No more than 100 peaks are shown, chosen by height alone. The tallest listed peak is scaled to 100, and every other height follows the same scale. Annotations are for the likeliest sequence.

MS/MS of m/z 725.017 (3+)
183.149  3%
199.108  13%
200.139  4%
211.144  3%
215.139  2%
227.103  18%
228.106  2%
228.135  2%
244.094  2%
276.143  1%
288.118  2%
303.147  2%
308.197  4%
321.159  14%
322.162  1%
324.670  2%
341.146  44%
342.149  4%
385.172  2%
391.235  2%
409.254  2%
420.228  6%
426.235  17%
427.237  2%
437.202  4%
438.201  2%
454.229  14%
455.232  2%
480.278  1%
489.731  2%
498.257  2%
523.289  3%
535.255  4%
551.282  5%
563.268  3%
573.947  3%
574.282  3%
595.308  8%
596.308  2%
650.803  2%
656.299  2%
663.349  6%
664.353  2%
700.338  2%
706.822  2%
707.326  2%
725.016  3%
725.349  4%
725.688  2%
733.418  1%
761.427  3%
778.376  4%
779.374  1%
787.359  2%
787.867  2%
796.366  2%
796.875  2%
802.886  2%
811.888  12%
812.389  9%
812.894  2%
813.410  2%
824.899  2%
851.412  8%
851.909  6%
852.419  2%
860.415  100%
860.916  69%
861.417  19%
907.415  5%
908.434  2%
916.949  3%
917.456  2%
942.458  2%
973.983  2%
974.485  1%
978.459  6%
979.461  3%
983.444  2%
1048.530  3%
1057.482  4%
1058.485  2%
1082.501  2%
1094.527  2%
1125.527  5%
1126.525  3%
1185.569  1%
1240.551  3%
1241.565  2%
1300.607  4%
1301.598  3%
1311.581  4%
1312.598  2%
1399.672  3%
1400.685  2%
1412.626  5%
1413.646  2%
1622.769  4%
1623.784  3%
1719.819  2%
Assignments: y2 (321.159), y3 (420.228), y4 (535.255), y5 (663.349), y6 (778.376), y7 (907.415), y8 (978.459), y8++ (489.731), y9 (1125.527), y9++ (563.268), y10 (1240.551), y11 (1311.581), y11++ (656.299), y12 (1412.626), y12++ (706.822), y14 (1622.769), y14++ (811.888), y15 (1719.819), y15++ (860.415), y16++ (916.949), y17++ (973.983), b2 (227.103), b3 (341.146), b4 (454.229), b5 (551.282), b7 (761.427), b10 (1048.530), y2-H2O (303.147), y14-H2O++ (802.886), y15-H2O++ (851.412), y16-NH3++ (908.434), b4-NH3 (437.202), a2 (199.108), a4 (426.235), a5 (523.289), parent+++ (725.016), internal LP-CO (183.149), internal NL-CO (200.139), internal LP (211.144), internal LT (215.139), internal NL (228.135), internal EN (244.094), internal TAD (288.118), internal LPP (308.197), internal PPLTA (480.278), internal PLTAD (498.257), internal PPLTAD (595.308), b2 M+1 (228.106), y2 M+1 (322.162), b3 M+1 (342.149), a4 M+1 (427.237), b4-NH3 M+1 (438.201), b4 M+1 (455.232), internal PPLTAD M+1 (596.308), y5 M+1 (664.353), y12++ M+1 (707.326), parent+++ M+1 (725.349), parent+++ M+2 (725.688), y6 M+1 (779.374), y14++ M+1 (812.389), y14++ M+2 (812.894), y15-H2O++ M+1 (851.909), y15++ M+1 (860.916), y15++ M+2 (861.417), y16++ M+1 (917.456), y17++ M+1 (974.485), y8 M+1 (979.461), y9 M+1 (1126.525), y10 M+1 (1241.565), y14 M+1 (1623.784)
ID: PENLPPLTADFAEDKDVC[Propionamide]K, confident, 99%
Formula: C95H149N23O33S
Monoisotopic mass: 2172.0409 Da
Share of listed intensity explained: 89%
Cleavages seen: 15 of 18
Protein match: Albumin (ALB, P02769)
Location: 322-340
Measured neutral mass: 2172.029 Da
Cleavage: one end was not made by the enzyme
Order not fixed by the main ion series: P1-E2, P6-L7, C18-K19

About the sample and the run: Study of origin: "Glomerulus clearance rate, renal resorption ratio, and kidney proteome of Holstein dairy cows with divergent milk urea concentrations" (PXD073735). Source species: Bos taurus. The sample: strain: German Holstein; material: kidney cortex and medulla; medium: total mixed ration, 15% crude protein. Digested with trypsin. The instrument used was Q Exactive HF.